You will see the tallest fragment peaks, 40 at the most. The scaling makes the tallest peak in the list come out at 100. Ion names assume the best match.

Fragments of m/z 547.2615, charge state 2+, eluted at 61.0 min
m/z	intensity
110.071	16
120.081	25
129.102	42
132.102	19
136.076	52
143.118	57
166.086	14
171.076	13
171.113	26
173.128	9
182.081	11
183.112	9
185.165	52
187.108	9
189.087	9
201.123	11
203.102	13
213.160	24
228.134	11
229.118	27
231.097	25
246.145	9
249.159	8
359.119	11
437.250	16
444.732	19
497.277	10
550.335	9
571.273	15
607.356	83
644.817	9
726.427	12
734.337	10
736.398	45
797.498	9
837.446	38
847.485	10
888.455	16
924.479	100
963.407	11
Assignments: 132.102 (y1 +L), 246.145 (y2 +N), 213.160 (b2 +VL), 571.273 (b5 +DEN), 734.337 (b6 +Y), 228.134 (y2-H2O), 229.118 (y2-NH3), 185.165 (a2), 359.119 (internal-DEN), 136.076 (imm(Y))
Suggested sequence: VLDENYNNL
Reliability: 99%
Mods: none
Molecular formula: C47H72N12O18
Error: -0.3 ppm
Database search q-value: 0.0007
Source protein: Carboxypeptidase N catalytic chain (CPN1, P15169)
Protein's organism: Homo sapiens
Neutral mass: 1092.508 Da
Likely interfering peptide: GLSTEGIYRV [z=2] - 171.113 (b2), 437.250 (y3), 550.335 (y4), 607.356 (y5), 736.398 (y6), 837.446 (y7), 924.479 (y8)

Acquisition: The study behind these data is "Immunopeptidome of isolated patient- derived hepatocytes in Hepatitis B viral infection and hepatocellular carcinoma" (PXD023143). Organism of origin: Homo sapiens. The sample: extract: HLA-I bound peptides (immunoprecipitation). There was no protease digestion in this experiment. The instrument was Orbitrap Fusion Lumos, and the fragmentation method was HCD.